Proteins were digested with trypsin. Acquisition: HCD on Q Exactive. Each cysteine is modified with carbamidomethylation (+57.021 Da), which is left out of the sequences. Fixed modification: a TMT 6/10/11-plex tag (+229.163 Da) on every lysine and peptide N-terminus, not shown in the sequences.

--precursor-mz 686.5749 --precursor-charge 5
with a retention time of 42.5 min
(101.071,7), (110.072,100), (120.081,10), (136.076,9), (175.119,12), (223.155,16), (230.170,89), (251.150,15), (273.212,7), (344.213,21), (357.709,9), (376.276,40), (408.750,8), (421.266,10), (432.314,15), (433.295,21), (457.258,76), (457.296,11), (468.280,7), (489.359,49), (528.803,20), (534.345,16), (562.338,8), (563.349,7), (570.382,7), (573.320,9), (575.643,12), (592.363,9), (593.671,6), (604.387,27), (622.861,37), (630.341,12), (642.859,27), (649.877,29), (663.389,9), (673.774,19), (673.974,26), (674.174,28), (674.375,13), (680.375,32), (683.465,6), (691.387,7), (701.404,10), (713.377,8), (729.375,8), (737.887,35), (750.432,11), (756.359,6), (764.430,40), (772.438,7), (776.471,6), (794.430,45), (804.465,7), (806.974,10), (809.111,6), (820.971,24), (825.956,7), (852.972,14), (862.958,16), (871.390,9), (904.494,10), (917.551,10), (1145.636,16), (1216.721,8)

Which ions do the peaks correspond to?
immonium Q at 101.071 | immonium H at 110.072 | whole tag at 230.170 | b1 at 344.213 | y1 at 376.276 | y2 at 489.359 | b3 at 573.320 | y13(3+) at 575.643 | y3 at 604.387 | y9(2+) at 622.861 | b4 at 630.341 | p-64(5+) at 673.774 | p-64(5+) iso1 at 673.974 | p-64(5+) iso2 at 674.174 | p-64(5+) iso3 at 674.375 | y10(2+) at 680.375 | y4-18 at 701.404 | b5-64 at 713.377 | y11-17(2+) at 729.375 | y11(2+) at 737.887 | y12(2+) at 794.430 | b11(2+) at 852.972 | y13(2+) at 862.958 | y6 at 904.494

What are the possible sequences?
* NTQGM[+15.9949]LKDTQLHLDDALRGQDDLK | secure, 99%

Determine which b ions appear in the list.
b1, b3, b4 and b11.

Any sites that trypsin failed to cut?
Yes, 2; the enzyme did not cut after K7 and R18.

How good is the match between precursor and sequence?
With a calculated m/z of 686.5740, the error comes to +1.3 ppm.